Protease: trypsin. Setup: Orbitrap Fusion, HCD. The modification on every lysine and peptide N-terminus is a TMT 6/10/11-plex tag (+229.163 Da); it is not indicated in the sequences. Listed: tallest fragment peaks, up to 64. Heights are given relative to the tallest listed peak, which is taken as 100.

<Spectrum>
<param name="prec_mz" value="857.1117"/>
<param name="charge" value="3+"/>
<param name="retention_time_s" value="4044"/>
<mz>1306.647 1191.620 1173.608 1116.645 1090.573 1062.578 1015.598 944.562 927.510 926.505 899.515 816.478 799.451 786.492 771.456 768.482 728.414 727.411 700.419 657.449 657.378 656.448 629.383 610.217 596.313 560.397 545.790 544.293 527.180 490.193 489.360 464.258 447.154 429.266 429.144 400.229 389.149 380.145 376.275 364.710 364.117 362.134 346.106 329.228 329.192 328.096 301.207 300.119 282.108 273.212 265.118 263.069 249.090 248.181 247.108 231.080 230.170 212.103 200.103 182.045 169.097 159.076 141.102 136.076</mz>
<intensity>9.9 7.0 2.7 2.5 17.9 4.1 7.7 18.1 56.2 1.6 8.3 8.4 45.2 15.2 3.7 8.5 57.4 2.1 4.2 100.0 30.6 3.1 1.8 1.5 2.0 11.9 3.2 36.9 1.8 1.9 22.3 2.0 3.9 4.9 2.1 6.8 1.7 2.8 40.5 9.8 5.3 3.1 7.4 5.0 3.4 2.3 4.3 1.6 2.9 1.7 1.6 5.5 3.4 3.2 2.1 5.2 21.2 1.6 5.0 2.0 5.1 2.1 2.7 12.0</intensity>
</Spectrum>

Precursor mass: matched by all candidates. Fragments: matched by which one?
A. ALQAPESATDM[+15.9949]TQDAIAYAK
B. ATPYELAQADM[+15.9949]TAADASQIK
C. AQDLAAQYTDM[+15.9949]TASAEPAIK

C, AQDLAAQYTDM[+15.9949]TASAEPAIK. Ion types: b and y; matched: 3 for A, 3 for B and 19 for C.

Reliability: near certain
Matched peaks:
136.076,imm. Y
141.102,int. PA-CO
159.076,int. AS
169.097,int. PA
200.103,int. AQ
230.170,intact tag
231.080,int. M[+15.9949]T-H2O
247.108,int. YT-H2O
249.090,int. M[+15.9949]T
263.069,int. DM[+15.9949]
265.118,int. YT
273.212,a1
301.207,b1
329.228,y4²⁺
346.106,int. TDM[+15.9949]-H2O
362.134,int. YTD-H2O
364.117,int. TDM[+15.9949]
376.275,y1
380.145,int. YTD
429.266,b2
489.360,y2
527.180,int. YTDM[+15.9949]
544.293,b3
560.397,y3
629.383,a4
657.378,b4
657.449,y4
700.419,a5
728.414,b5
768.482,y5-H2O
771.456,a6
786.492,y5
799.451,b6
899.515,a7
927.510,b7
944.562,y7
1015.598,y8
1062.578,a8
1090.573,b8
1116.645,y9
1173.608,b9-H2O
1191.620,b9
1306.647,b10